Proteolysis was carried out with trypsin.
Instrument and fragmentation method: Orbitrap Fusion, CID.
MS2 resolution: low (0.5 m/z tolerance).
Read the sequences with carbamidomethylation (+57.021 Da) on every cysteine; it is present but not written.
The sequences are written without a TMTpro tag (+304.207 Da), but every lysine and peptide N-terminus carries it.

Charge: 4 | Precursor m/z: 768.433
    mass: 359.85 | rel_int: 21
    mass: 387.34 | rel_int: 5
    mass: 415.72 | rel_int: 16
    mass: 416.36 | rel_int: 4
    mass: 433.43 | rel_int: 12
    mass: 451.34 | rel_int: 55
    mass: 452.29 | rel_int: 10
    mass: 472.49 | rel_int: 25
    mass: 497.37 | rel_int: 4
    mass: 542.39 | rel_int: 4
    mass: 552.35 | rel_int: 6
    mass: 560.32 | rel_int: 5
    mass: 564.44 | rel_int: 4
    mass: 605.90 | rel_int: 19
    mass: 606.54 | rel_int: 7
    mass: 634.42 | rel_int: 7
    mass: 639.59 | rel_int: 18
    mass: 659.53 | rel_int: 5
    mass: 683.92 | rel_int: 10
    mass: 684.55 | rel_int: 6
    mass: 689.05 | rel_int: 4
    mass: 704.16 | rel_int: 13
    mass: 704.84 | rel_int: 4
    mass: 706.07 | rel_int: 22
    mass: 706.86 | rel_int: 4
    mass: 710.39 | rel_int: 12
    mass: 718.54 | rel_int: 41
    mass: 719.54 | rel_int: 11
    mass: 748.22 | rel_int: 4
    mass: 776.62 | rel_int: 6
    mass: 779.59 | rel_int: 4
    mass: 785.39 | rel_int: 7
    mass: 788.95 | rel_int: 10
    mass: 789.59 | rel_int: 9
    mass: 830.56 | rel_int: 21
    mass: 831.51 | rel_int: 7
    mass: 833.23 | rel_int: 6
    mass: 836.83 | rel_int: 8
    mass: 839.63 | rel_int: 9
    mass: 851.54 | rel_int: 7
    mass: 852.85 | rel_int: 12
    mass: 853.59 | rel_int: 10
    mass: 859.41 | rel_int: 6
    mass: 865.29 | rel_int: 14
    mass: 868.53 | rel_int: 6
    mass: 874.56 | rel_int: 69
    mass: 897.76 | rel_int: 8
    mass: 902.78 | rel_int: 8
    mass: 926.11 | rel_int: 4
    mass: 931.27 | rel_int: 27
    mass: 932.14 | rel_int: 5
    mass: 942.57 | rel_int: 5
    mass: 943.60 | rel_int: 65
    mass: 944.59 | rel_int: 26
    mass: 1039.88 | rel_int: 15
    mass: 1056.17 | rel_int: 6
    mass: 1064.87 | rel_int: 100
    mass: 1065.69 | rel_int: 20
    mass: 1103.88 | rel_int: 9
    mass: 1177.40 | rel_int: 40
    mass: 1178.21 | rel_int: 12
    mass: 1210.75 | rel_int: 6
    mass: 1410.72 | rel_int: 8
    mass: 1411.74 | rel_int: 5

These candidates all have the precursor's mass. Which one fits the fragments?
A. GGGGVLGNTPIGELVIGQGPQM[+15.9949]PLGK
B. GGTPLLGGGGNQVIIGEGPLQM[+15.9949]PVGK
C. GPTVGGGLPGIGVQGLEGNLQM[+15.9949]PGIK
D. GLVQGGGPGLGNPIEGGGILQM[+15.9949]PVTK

Choose C, GPTVGGGLPGIGVQGLEGNLQM[+15.9949]PGIK.

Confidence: almost certain
Identified fragments: 1064.87 (y(18)^2); 943.60 (b(8)); 451.34 (y(1)); 718.54 (y(4)); 1177.40 (b(22)^2); 931.27 (y(15)^2); 944.59 (b(8)+i); 472.49 (b(8)^2); 830.56 (b(7)); 359.85 (y(4)^2); 605.90 (b(11)^2); 639.59 (y(9)^2); 1039.88 (b(20)^2); 704.16 (y(10)^2); 433.43 (y(5)^2 or y(1)-18); 852.85 (y(13)^2); 719.54 (y(4)+i); 788.95 (y(12)^2); 452.29 (y(1)+i); 683.92 (b(13)^2); 1103.88 (b(21)^2); 902.78 (y(14)^2); 897.76 (b(17)^2); 831.51 (b(7)+i); 833.23 (b(16)^2); 1210.75 (b(11)); 776.62 (b(15)^2); 659.53 (b(4)); 560.32 (b(3)); 542.39 (b(3)-18); 748.22 (b(14)^2); 497.37 (y(6)^2); 564.44 (y(2)); 926.11 (b(18)^2)